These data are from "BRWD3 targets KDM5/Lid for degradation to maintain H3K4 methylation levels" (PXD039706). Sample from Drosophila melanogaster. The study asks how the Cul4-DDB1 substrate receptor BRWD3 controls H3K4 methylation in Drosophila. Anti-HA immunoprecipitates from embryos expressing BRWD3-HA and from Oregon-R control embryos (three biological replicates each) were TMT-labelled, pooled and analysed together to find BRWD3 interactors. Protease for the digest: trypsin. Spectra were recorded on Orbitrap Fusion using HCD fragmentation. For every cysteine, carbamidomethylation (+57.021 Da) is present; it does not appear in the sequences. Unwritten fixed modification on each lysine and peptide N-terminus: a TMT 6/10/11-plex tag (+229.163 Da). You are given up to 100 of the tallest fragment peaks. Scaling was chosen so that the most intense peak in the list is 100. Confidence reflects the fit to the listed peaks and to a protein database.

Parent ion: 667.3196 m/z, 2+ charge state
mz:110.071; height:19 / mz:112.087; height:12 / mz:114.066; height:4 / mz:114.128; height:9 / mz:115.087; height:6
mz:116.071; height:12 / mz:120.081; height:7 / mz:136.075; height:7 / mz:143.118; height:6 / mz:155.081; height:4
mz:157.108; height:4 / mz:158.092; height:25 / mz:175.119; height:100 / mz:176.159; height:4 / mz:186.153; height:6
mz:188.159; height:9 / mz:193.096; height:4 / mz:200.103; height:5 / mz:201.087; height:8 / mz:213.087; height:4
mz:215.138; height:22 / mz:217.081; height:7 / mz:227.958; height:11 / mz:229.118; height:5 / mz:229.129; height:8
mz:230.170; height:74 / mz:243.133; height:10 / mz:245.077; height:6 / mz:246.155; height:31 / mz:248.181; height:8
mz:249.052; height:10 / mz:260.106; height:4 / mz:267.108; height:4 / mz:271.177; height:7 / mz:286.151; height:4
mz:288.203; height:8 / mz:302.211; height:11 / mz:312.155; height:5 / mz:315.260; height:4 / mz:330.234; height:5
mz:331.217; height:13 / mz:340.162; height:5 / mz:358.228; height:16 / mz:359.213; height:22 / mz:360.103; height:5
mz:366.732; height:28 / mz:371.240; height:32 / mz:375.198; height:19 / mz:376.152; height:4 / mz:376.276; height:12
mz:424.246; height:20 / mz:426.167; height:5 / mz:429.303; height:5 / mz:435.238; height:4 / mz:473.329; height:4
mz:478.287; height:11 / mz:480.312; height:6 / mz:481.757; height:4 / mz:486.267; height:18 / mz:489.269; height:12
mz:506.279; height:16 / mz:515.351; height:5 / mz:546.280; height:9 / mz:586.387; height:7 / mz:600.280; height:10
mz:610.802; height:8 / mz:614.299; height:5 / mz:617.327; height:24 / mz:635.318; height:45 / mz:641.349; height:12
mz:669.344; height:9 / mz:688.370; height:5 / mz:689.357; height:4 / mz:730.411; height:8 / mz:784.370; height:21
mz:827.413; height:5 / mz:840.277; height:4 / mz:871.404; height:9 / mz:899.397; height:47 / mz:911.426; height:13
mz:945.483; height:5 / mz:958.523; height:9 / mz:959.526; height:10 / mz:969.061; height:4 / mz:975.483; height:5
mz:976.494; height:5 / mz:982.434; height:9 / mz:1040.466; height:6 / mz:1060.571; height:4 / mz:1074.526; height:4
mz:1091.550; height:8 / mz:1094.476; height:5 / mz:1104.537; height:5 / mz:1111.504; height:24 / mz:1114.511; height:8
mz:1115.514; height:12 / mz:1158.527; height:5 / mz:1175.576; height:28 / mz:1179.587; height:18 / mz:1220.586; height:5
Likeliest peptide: EFYDDM[Oxidation]LR
How sure: 0.99
Not ruled out: none found
Modifications: oxidation on M6; Molecular formula: C56[13C]4H89N12[15N]O19S; Calculated monoisotopic mass: 1332.6223 Da; Error: +1.8 ppm; Bonds covered: 7 of 7; Precursor neutral mass: 1332.625 Da
Peaks accounted for: immonium R-NH3 at 112.087; immonium F at 120.081; immonium Y at 136.075; y1-H2O at 157.108; y1-NH3 at 158.092; y1 at 175.119; intact tag at 230.170; y2-NH3 at 271.177; y2 at 288.203; a1 at 331.217; b1 at 359.213; y3-CH4SO at 371.240; int. DM[Oxidation]L at 376.152; int. FYD at 426.167; y3 at 435.238; a2 at 478.287; y4-CH4SO at 486.267; b2 at 506.279; parent-CH4SO²⁺ at 635.318; a3 at 641.349; b3 at 669.344; b4 at 784.370; a5 at 871.404; b5 at 899.397; y7-CH4SO at 911.426; b6-CH4SO at 982.434